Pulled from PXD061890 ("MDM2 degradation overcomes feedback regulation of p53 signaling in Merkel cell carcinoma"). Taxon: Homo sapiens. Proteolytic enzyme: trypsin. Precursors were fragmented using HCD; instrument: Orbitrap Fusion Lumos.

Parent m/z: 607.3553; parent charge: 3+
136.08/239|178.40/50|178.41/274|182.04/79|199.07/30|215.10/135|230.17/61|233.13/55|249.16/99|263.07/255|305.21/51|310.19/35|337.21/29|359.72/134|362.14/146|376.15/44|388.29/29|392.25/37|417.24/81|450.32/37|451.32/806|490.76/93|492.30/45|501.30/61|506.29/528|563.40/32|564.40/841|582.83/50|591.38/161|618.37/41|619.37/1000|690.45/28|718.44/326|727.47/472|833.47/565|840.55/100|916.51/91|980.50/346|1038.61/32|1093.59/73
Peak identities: 451.32 is y1, 564.40 is y2, 727.47 is y3, 840.55 is y4, 392.25 is b1, 506.29 is b2, 619.37 is b3, 718.44 is b4, 833.47 is b5, 980.50 is b6, 1093.59 is b7, 1038.61 is y6-CH4SO, 916.51 is b6-CH4SO, 591.38 is a3, 690.45 is a4, 215.10 is internal VD, 263.07 is internal DM(ox), 362.14 is internal VDM(ox), 376.15 is internal DM(ox)L, 136.08 is imm. Y, 305.21 is tag ion
Putative peptide: (tmtpro)-SNIVDM(ox)LYLK(tmtpro) - 99%
Molecular formula: C70[13C]14H140N14[15N]4O23S
Calculated monoisotopic mass: 1819.0411 Da
Precursor mass error: +1.7 ppm
Intensity explained: 83%
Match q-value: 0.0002
Organism: Homo sapiens
Measured neutral mass: 1819.044 Da
Residues whose order the peaks leave open: none